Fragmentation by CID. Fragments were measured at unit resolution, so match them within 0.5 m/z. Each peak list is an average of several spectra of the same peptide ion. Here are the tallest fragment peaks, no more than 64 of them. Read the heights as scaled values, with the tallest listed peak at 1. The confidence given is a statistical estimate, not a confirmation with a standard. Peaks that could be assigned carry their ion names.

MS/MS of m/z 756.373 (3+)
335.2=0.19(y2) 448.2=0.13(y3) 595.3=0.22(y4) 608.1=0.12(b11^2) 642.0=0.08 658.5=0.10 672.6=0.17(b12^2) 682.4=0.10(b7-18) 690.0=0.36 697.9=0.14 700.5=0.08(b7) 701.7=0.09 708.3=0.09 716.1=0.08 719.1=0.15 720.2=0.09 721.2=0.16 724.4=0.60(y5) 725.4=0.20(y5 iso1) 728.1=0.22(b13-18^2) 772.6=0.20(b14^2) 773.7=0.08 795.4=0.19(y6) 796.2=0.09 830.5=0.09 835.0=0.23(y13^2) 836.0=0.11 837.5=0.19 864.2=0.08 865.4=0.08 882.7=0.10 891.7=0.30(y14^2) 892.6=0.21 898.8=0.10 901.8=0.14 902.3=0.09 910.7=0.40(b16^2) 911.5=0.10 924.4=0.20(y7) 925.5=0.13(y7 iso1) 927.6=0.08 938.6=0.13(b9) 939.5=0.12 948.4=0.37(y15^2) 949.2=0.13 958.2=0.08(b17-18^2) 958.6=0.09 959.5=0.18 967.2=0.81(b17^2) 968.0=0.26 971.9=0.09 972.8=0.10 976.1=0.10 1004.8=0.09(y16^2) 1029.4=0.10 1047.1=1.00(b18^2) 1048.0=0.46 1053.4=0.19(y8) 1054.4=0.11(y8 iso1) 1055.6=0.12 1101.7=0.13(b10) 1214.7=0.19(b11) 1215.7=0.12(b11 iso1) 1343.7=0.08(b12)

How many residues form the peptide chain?
It has 19 residues.

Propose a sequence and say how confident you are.
GTTIILTTHYLEEAEM(ox)LC(cam)R
Match probability: 99%

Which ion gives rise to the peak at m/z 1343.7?
Peak at m/z 1343.7, assigned b12: the first 12 residues (GTTIILTTHYLE), charge 1+.